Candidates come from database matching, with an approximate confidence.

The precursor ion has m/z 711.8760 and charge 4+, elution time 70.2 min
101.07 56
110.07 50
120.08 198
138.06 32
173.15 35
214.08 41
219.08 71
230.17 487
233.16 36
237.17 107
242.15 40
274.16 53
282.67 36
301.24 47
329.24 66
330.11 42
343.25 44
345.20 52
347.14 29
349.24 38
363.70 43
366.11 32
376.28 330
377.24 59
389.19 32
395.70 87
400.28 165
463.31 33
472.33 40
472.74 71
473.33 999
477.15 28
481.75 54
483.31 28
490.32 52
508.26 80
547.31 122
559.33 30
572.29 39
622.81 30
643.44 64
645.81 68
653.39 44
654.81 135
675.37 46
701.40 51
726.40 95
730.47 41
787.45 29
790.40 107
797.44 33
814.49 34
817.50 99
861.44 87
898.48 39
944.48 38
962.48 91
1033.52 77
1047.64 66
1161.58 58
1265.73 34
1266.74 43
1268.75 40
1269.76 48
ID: (+229.16)-M(+15.99)PRC(+57.02)PAGAM(+15.99)DEGPVDLRTRPK(+229.16)
Confidence: good
Precursor error: +4.9 ppm
Intensity explained: 43%
Species: Mus musculus
Interpreted peaks: 230.17 -> tag ion, 237.17 -> y2^2, 347.14 -> int AGAM(+15.99), 376.28 -> y1, 395.70 -> b4^2, 473.33 -> y2, 508.26 -> b7^2, 730.47 -> y4, 790.40 -> b4, 797.44 -> y12-18^2

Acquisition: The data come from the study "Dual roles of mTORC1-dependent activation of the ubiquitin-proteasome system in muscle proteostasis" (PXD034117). The biological source of the sample is Mus musculus. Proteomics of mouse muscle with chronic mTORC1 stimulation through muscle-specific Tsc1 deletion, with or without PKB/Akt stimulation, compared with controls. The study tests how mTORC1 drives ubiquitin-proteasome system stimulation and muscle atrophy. Recorded for this sample: material: skeletal muscle. The protease here was trypsin. What were the spectra measured on? Q Exactive HF.